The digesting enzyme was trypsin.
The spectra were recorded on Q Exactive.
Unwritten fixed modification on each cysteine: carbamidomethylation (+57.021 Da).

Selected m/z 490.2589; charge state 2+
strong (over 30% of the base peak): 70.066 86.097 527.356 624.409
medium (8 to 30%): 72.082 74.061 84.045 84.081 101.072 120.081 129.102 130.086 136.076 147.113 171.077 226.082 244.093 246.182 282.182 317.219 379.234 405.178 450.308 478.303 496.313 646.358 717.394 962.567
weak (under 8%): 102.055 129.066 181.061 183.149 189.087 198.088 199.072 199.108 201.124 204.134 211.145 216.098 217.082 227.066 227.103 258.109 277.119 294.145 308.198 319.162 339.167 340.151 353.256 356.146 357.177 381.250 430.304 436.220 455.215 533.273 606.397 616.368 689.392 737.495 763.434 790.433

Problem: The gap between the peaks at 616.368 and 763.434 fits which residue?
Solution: Measured gap 147.066 versus residue mass 147.068: a match to phenylalanine (F).

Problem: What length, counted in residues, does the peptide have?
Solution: 8 residues in total.

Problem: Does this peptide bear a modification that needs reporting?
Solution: No reportable modification.

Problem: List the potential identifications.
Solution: TDFEQIVK (almost certain, 99%)

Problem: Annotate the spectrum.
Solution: 147.113 -> y1+, 246.182 -> y2+, 616.368 -> y5+, 763.434 -> y6+, 217.082 -> b2+, 129.102 -> y1-H2O+, 130.086 -> y1-NH3+, 199.072 -> b2-H2O+, 74.061 -> a1+, 189.087 -> a2+, 405.178 -> int FEQ, 72.082 -> V immonium, 84.045 -> E-H2O immonium, 84.081 -> K-NH3 immonium, 86.097 -> L/I immonium, 101.072 -> Q immonium, 102.055 -> E immonium, 120.081 -> F immonium
Probably mixed in: QDLPPLAVK [z=2] - 244.093 -> b2+, 317.219 -> y3+, 357.177 -> b3+, 430.304 -> y4+, 527.356 -> y5+, 624.409 -> y6+, 737.495 -> y7+